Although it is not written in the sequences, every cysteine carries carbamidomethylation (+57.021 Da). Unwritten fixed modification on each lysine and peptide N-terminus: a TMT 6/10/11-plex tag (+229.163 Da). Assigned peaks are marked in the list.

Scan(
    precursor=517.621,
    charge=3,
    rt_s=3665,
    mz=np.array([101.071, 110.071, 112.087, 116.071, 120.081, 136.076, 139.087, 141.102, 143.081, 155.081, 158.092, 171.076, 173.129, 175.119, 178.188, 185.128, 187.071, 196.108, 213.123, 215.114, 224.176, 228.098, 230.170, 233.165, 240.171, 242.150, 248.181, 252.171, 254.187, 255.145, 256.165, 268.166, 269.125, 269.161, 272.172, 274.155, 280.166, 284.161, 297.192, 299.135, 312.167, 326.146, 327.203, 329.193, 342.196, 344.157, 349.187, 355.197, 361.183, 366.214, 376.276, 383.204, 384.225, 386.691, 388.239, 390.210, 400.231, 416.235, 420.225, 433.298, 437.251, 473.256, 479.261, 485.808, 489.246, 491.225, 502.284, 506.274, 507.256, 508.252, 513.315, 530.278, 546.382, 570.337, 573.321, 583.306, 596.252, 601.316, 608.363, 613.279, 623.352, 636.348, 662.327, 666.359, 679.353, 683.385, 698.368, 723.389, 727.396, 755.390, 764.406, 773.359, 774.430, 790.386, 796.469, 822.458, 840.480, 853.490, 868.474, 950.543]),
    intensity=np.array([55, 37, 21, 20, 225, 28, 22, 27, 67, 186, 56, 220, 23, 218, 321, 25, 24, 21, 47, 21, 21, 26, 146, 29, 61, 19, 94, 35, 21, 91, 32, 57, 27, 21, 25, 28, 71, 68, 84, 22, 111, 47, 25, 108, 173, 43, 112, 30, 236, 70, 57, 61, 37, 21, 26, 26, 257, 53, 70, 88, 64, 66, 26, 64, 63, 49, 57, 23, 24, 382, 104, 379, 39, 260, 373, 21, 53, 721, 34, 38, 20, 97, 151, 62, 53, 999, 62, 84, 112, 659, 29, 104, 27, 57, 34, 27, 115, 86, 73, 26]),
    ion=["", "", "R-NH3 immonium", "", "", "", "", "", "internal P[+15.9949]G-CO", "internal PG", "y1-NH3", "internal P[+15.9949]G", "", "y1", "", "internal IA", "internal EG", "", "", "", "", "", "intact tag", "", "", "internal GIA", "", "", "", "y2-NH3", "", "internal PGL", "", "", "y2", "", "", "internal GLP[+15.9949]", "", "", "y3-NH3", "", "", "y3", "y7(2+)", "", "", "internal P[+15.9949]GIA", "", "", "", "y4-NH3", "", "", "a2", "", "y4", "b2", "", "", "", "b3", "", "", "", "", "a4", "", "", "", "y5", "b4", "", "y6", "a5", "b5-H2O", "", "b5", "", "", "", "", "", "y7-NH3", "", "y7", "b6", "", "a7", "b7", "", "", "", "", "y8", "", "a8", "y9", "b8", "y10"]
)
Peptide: GEGGAPGLP[+15.9949]GIAGPR
ID confidence: 0.90
Could also be: none found
Modified residues: oxidation on P9; Calculated monoisotopic mass: 1549.8415 Da; Explained intensity: 62%; Organism: Homo sapiens; Neutral mass: 1549.841 Da; Residues the ladder does not order: G1-E2

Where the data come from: Sampled organism(s): Homo sapiens. Enzymatic digestion was performed using trypsin. Peptides were fragmented with HCD and the spectra were recorded on Q Exactive.